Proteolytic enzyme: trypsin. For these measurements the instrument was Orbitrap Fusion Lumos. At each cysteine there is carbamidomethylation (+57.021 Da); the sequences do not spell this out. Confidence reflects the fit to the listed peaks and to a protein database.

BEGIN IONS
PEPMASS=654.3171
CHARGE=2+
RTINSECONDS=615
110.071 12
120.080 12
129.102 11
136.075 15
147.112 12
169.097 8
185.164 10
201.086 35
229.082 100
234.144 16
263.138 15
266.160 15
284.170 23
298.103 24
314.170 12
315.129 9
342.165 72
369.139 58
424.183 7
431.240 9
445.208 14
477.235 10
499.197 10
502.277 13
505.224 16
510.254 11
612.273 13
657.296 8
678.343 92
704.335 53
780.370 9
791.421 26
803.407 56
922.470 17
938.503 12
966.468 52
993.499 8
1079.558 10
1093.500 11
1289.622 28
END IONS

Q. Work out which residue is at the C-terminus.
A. K, lysine.

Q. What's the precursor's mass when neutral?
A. 1306.620 Da, i.e. (m/z − 1.00728) × 2.

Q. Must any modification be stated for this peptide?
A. No.

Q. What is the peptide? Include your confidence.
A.
- QGEAMLPAFESK	0.99

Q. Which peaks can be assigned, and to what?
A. 147.112: y1, 234.144: y2, 510.254: y4, 678.343: y6, 791.421: y7, 922.470: y8, 993.499: y9, 315.129: b3, 129.102: y1-H2O, 298.103: b3-NH3, 369.139: b4-NH3, 499.197: b5-H2O, 612.273: b6-H2O, 780.370: b8-H2O, 445.208: int EAML, 120.080: imm F